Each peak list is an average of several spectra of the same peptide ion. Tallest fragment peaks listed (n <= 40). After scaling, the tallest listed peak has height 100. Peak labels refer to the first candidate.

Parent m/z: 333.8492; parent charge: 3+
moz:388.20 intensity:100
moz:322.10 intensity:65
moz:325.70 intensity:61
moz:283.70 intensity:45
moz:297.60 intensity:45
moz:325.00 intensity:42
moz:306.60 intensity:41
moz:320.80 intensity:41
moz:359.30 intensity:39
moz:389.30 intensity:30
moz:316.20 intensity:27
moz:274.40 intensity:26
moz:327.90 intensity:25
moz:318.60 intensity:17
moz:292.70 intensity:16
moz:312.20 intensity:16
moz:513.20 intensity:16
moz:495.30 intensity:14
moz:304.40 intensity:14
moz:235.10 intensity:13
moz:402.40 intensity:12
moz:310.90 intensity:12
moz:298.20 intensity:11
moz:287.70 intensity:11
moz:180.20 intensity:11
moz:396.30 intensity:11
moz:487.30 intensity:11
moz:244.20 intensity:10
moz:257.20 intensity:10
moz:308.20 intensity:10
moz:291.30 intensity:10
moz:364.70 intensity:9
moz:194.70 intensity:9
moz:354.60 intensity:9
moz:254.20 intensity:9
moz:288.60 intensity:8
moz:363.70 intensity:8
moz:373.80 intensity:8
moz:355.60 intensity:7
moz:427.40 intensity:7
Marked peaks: 244.20 (y4++), 254.20 (b2), 257.20 (b5++ or y2-NH3), 287.70 (y5++), 306.60 (b6++), 316.20 (y6++), 363.70 (b7++), 373.80 (y7++), 388.20 (y3), 389.30 (y3 isotope), 487.30 (y4), 513.20 (b5)
Sequences that fit:
- RPDGSVNVR: high
Modified residues: none; Share of listed intensity explained: 32%; Taxon: Escherichia coli

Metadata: The sample under study is from Escherichia coli. The fragmentation method was CID. Fragment tolerance: 0.5 m/z.